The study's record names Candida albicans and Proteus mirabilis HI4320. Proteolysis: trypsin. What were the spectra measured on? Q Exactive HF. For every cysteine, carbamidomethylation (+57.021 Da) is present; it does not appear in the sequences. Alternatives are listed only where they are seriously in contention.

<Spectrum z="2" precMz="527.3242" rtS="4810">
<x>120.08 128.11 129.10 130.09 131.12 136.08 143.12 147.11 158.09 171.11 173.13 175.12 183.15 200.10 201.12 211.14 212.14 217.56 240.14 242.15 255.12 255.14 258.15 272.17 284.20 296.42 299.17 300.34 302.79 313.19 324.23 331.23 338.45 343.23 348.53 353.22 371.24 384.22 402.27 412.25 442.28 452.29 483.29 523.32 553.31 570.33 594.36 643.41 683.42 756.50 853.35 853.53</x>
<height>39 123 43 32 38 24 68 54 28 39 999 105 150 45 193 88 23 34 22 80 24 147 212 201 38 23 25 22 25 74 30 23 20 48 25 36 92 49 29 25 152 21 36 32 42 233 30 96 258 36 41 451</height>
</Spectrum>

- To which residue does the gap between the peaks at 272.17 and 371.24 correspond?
  Measured gap 99.07 versus residue mass 99.07: a match to valine (V).

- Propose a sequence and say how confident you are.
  {"SIGLLQAVPR": "99%"}

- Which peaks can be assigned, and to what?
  {"a2": 173.13, "y8": 853.53, "y5": 570.33, "b3": 258.15, "y2": 272.17, "b2": 201.12, "y4": 442.28, "y2-17": 255.14, "y1": 175.12, "y3": 371.24, "internal LQ": 242.15, "internal LQA": 313.19, "internal IG-28": 143.12, "internal QA": 200.10, "y5-17": 553.31, "internal IG": 171.11, "internal IGL": 284.20, "b4-18": 353.22, "b6-18": 594.36, "y1-17": 158.09, "internal GLLQ": 412.25, "internal QAV": 299.17, "b3-18": 240.14}

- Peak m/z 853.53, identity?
  m/z 853.53 is due to y8, that is, the last 8 residues (GLLQAVPR), charge 1+.